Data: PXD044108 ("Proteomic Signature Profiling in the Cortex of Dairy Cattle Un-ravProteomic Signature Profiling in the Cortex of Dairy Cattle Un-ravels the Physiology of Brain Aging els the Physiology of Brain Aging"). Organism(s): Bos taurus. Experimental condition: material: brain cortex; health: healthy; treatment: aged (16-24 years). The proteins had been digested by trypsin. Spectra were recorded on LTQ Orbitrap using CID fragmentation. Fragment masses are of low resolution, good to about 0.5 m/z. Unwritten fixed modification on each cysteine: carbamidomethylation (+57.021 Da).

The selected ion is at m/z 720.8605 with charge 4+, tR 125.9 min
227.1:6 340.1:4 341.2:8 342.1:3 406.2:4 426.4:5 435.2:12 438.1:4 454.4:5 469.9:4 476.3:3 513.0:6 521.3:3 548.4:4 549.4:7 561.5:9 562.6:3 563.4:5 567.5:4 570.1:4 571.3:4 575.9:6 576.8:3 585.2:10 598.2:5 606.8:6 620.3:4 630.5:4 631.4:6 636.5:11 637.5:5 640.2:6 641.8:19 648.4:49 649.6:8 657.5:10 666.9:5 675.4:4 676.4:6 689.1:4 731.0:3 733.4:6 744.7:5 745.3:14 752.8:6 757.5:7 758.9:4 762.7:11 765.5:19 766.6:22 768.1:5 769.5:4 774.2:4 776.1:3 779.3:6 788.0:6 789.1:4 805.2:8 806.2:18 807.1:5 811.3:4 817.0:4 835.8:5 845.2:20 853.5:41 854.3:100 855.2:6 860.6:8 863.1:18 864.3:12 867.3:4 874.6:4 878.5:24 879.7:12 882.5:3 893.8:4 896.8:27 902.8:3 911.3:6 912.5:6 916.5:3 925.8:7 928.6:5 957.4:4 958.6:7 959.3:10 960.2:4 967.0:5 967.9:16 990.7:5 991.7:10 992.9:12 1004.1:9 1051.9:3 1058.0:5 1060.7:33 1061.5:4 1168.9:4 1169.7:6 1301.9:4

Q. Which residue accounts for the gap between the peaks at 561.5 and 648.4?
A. Gap 86.9: serine (S), residue mass 87.0.

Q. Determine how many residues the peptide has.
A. 24 residues.

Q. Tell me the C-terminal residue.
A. Arginine, symbol R.

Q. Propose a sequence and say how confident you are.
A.
1) ILKDHLFEESTFAPYVDNISEEQR 0.99

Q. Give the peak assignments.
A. b22-18^3+ 854.3, y5 648.4, b18^2+ 1060.7, b15^2+ 896.8, y15^2+ 878.5, b13^2+ 766.6, b14-18^2+ 806.2, b19^3+ 745.3, b11^2+ 657.5, y4 561.5, y5 isotope 649.6, y4 isotope 562.6

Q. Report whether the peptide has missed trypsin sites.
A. Missed cleavage count: 1; located after K3.

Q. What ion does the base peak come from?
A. m/z 854.3 is assigned as b22-18^3+, that is, the first 22 residues (ILKDHLFEESTFAPYVDNISEE), charge 3+ after loss of water.